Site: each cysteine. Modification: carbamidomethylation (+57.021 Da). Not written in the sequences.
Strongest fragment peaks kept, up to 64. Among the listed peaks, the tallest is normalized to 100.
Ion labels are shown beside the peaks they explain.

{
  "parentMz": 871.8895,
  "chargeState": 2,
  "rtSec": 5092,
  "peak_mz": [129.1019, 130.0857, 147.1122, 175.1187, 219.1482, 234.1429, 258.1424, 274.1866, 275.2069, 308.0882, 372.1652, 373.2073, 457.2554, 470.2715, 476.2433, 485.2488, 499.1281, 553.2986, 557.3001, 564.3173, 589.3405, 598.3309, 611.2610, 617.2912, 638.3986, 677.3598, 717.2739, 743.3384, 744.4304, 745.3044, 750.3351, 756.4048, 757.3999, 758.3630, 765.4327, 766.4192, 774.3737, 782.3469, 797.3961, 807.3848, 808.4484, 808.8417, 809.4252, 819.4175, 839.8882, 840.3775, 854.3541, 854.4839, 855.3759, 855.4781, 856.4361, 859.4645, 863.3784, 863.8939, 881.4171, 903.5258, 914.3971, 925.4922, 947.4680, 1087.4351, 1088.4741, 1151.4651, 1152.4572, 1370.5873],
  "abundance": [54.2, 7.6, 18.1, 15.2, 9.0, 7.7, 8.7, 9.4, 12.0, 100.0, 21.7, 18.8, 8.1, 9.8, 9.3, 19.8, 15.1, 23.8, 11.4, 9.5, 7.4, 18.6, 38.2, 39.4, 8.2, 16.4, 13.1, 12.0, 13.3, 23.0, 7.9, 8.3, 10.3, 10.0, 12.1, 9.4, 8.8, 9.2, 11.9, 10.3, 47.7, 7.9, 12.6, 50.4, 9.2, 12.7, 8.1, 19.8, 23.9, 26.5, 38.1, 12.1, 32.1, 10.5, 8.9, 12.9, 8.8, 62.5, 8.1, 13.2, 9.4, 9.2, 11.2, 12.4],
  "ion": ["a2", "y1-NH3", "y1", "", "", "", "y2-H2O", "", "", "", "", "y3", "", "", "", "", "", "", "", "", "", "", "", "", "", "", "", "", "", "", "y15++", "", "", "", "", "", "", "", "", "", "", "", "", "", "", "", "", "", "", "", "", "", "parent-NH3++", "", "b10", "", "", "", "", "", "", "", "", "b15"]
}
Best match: GVSGSGGLHEGSSEEPEK - 60% / anything else - 40%
Precursor neutral mass: 1741.764 Da

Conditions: Biological source: Danio rerio. Experimental condition: material: whole brain homogenate. Protease for the digest: trypsin. Acquisition was done on Q Exactive.